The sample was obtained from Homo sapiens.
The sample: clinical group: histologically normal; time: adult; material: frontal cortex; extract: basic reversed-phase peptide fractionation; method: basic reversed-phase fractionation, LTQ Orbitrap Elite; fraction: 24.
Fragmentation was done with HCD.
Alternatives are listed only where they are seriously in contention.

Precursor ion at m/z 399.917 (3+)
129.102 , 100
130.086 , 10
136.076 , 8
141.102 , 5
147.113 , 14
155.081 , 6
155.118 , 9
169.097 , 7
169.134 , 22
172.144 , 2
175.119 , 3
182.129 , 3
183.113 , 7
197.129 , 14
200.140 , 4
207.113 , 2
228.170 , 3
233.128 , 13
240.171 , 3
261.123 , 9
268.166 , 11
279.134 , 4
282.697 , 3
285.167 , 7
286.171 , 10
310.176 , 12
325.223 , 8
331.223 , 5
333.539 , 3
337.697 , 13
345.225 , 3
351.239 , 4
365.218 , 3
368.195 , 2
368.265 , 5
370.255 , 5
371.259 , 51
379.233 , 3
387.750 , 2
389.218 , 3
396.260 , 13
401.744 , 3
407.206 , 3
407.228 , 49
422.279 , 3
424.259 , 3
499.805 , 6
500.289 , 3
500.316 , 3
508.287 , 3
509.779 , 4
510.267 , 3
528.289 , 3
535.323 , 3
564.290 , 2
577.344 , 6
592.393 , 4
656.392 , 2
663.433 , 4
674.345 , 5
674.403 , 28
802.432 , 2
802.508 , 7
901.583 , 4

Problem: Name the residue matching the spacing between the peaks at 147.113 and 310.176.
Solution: Subtraction gives 163.063, which matches the residue mass of tyrosine (Y) (163.063).

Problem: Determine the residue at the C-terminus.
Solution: Lysine, i.e. K.

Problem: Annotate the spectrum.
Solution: y1 +K 147.11, y2 +Y 310.18, y3 +P 407.23, y6²⁺ +PGI 337.70, y7²⁺ +K 401.74, y9²⁺ +PV 499.81, y9³⁺ 333.54, y10²⁺ +A 535.32, b2 +KA 200.14, b4 +PV 396.26, y1-H2O 129.10, y1-NH3 130.09, y3-H2O 389.22, b2-H2O 182.13, b2-NH3 183.11, b4-NH3 379.23, b8-NH3²⁺ 387.75, a2 172.14, a4 368.27, internal-APV 268.17, internal-PVK 325.22, internal-PGIP 365.22, internal-PVKP 422.28, imm Y 136.08

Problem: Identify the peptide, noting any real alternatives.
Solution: KAPVKPGIPYK
Confidence in the match: very high, 99%
Alternatives: none close